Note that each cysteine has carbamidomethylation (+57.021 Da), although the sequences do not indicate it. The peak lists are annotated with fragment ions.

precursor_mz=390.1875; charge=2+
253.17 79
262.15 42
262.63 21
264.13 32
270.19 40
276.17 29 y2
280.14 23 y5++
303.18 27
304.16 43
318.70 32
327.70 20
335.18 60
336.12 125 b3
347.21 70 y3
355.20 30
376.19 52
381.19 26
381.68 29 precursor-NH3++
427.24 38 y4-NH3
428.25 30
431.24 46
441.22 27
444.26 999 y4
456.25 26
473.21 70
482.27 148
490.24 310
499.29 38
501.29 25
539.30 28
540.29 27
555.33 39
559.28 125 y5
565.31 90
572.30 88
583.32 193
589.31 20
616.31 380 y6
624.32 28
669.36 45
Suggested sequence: YGDPATR
Chance of being right: 0.99
Modified residues: none
Elemental formula: C33H50N10O12
Calculated mass: 778.3610 Da
Cleavages seen: 5 of 6
Observed mass: 778.360 Da

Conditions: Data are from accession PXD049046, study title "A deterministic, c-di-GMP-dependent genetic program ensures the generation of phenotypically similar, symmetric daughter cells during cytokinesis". Sample source (organism): Myxococcus xanthus. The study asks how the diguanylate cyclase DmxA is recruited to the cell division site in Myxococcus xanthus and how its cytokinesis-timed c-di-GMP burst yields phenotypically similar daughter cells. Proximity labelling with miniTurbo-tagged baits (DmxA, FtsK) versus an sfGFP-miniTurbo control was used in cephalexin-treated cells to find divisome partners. Experimental condition: material: cells; treatment: biotin 100 µM and cephalexin 35 µg/ml; time: 4 h; medium: 1% CTT liquid medium; extract: streptavidin enrichment of biotinylated proteins, on-bead tryptic digest. Digestion protease: trypsin. Mass spectrometer: Orbitrap Exploris 480. Fragmentation method: HCD.